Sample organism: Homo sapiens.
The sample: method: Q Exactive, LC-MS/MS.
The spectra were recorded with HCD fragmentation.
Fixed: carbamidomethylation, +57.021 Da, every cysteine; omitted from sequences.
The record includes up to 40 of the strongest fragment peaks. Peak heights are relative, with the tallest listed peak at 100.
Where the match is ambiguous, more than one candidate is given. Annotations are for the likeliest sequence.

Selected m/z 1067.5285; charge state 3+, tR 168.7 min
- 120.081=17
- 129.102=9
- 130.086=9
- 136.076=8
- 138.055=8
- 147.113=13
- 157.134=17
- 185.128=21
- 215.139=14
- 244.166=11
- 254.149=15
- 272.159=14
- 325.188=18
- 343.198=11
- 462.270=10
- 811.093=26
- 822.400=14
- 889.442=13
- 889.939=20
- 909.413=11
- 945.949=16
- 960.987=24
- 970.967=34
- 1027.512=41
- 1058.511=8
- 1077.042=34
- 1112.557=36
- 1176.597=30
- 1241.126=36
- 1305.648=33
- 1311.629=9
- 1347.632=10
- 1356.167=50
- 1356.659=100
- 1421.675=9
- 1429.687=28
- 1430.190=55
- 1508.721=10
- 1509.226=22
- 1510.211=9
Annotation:
- 822.400: y6
- 909.413: y7
- 889.442: y14^2+
- 970.967: y15^2+
- 1027.512: y16^2+
- 1077.042: y17^2+
- 1112.557: y18^2+
- 1176.597: y19^2+
- 1241.126: y20^2+
- 1305.648: y21^2+
- 1356.167: y22^2+
- 1429.687: y23^2+
- 1508.721: y25^2+
- 185.128: b2
- 272.159: b3
- 343.198: b4
- 960.987: b17^2+
- 1347.632: y22-NH3^2+
- 254.149: b3-H2O
- 325.188: b4-H2O
- 157.134: a2
- 244.166: a3
- 120.081: imm F
- 136.076: imm Y
- 889.939: y14^2+ isotope
- 1356.659: y22^2+ isotope
- 1430.190: y23^2+ isotope
- 1509.226: y25^2+ isotope
Suggested sequence: LASAFTEEQAVLYNQRVEEISPNIRYC 99%
PTMs: only the fixed ones
Elemental formula: C140H218N38O46S
Calculated mass: 3199.5608 Da
Share of listed intensity explained: 84%
Species: Homo sapiens
Order taken from the database: L1-A2, N14-V17, E18-I20, P22-C27